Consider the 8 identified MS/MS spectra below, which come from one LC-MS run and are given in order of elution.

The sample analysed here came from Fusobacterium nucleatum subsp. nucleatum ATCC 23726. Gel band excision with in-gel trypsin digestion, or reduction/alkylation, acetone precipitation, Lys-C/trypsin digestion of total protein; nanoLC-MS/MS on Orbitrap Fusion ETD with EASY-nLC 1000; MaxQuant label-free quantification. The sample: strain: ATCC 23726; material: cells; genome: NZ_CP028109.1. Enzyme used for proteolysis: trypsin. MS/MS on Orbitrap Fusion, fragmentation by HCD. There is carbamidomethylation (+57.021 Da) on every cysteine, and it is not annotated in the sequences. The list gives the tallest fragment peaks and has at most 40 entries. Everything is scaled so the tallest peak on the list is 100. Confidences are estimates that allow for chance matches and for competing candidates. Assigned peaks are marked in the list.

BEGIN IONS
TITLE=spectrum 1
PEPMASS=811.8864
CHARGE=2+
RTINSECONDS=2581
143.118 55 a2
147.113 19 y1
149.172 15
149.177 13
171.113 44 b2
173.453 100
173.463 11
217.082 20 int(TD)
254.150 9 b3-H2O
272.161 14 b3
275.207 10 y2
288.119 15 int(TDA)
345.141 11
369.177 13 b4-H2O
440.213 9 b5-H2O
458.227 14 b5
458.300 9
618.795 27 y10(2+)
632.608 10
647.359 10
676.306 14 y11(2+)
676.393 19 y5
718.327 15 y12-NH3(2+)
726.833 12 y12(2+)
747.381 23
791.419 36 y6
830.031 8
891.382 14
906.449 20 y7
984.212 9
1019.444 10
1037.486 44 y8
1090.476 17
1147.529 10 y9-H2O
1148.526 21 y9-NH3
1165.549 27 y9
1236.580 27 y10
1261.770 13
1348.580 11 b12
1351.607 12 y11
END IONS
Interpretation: GLTDAQMDDRMNKK 99%
Modified residues: none; Precursor mass error: +1.9 ppm; Share of listed intensity explained: 65%; Precursor neutral mass: 1621.758 Da; Residues whose order the peaks leave open: G1-L2, R10-N12

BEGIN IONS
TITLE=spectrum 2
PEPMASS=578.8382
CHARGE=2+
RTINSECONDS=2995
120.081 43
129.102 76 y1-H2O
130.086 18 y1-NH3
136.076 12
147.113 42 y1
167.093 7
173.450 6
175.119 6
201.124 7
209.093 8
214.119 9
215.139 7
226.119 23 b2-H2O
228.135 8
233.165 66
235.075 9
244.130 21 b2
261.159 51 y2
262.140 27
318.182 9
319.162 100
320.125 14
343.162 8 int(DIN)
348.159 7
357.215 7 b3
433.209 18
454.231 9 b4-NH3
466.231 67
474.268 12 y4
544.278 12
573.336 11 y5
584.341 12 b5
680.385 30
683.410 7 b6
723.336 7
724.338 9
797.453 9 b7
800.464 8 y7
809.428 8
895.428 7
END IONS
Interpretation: KDINIVNVNK 99%
Modified residues: none; Precursor mass error: +0.6 ppm; Share of listed intensity explained: 38%; Precursor neutral mass: 1155.662 Da; Residues whose order the peaks leave open: K1-D2, N4-I5

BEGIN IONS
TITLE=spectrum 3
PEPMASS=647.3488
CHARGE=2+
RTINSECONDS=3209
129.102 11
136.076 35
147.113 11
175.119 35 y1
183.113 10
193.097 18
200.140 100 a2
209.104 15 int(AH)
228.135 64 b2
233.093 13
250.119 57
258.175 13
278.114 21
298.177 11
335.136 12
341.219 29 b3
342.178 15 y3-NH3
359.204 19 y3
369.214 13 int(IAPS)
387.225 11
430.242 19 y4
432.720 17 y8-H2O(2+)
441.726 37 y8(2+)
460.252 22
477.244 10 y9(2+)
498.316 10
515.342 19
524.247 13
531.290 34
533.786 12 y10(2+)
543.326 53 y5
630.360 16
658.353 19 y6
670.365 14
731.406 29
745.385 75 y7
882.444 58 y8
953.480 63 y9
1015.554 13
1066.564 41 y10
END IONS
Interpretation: NILAHSDIAPSR 99%
Modified residues: none; Precursor mass error: -0.5 ppm; Share of listed intensity explained: 64%; Precursor neutral mass: 1292.683 Da; Residues whose order the peaks leave open: N1-I2, P10-S11
Apparently also in the isolation window: NYGNITVAGGAQK/2 at m/z 646.83, with y1 = 147.11; b2 = 278.11; b3 = 335.14; y5 = 460.25; y6 = 531.29; y7 = 630.36; y8 = 731.41; y11 = 1015.55

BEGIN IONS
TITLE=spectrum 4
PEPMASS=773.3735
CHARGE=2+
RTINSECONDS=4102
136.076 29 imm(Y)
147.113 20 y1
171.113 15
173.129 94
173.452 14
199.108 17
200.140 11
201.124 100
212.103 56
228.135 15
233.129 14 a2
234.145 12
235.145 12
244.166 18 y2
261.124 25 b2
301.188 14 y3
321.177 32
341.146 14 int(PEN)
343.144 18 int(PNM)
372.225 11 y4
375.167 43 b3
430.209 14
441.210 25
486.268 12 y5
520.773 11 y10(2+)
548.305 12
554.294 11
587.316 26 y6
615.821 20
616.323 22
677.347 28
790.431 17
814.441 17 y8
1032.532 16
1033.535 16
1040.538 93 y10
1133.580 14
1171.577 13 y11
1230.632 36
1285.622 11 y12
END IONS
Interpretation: YPNMPENITNAGPK 99%
Modified residues: none; Precursor mass error: +2.0 ppm; Share of listed intensity explained: 39%; Precursor neutral mass: 1544.732 Da; Residues whose order the peaks leave open: Y1-P2, P5-E6, N7-I8
Apparently also in the isolation window: TVLPTNQIEQVSSK/2 at m/z 772.42, with b2 = 201.12; y2 = 234.15; y3 = 321.18; y5 = 548.31; y6 = 677.35; y7 = 790.43; y9 = 1032.53; y10 = 1133.58; y11 = 1230.63

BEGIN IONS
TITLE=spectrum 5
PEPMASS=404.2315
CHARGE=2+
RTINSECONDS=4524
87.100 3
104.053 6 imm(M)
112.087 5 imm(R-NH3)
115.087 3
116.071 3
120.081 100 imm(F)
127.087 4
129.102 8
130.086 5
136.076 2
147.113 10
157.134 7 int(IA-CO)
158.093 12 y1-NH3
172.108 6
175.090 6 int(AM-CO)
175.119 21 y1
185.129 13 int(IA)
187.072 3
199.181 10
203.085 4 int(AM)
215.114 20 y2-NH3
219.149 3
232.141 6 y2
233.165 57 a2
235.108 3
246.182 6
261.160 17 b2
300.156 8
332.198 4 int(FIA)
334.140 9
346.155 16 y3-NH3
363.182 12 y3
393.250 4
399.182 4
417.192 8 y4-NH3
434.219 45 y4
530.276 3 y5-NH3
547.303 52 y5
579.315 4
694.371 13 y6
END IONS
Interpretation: LFIAMGR 99%
Modified residues: none; Precursor mass error: +1.4 ppm; Share of listed intensity explained: 82%; Precursor neutral mass: 806.448 Da; Residues whose order the peaks leave open: none

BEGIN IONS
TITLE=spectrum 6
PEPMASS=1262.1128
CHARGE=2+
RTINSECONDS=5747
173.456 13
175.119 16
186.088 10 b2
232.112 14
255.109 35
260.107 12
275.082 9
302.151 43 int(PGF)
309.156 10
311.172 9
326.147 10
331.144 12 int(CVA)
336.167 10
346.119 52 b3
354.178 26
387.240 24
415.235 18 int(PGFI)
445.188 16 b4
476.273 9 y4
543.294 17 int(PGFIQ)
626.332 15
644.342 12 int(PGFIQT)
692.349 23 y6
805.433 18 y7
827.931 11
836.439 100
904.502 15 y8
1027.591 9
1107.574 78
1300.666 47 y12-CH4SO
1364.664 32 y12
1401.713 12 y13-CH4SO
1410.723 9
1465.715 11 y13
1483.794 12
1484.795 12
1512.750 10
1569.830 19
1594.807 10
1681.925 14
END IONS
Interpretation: ANCVAPGFIQTPM[Oxidation]TDVLSEDTIK 90%
Modified residues: oxidation on M13; Precursor mass error: +3.1 ppm; Share of listed intensity explained: 42%; Precursor neutral mass: 2522.211 Da; Residues whose order the peaks leave open: A1-N2, A5-Q10, P12-D15, S18-E19, D20-K23

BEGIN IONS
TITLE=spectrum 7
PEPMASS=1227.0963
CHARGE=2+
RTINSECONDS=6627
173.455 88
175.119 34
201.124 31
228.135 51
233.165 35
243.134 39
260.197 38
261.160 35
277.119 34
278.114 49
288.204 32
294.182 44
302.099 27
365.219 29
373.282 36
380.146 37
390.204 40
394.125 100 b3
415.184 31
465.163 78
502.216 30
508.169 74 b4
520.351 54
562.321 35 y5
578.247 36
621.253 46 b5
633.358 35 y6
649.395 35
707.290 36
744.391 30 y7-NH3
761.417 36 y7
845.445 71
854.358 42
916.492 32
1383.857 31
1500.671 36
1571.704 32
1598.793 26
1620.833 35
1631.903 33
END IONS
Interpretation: DDYNILSVMNQANTIQASNITK 90%
Modified residues: none; Precursor mass error: -5.0 ppm; Share of listed intensity explained: 21%; Precursor neutral mass: 2452.178 Da; Residues whose order the peaks leave open: D1-Y3, L6-I15, S18-K22

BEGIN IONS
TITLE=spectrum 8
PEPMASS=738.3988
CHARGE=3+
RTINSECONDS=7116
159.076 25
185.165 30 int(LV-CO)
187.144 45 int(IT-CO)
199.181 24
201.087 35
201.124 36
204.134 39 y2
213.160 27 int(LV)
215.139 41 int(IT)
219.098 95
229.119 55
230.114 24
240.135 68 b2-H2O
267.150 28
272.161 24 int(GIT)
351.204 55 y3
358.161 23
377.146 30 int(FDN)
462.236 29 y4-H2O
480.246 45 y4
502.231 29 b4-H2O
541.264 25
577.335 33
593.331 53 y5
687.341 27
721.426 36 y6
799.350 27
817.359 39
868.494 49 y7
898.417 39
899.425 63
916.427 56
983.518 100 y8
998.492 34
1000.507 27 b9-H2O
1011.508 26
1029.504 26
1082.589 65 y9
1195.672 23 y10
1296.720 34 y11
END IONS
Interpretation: EKFDNIGITLVDFKIEFGK 99%
Modified residues: none; Precursor mass error: -1.5 ppm; Share of listed intensity explained: 53%; Precursor neutral mass: 2212.175 Da; Residues whose order the peaks leave open: E1-I8, G18-K19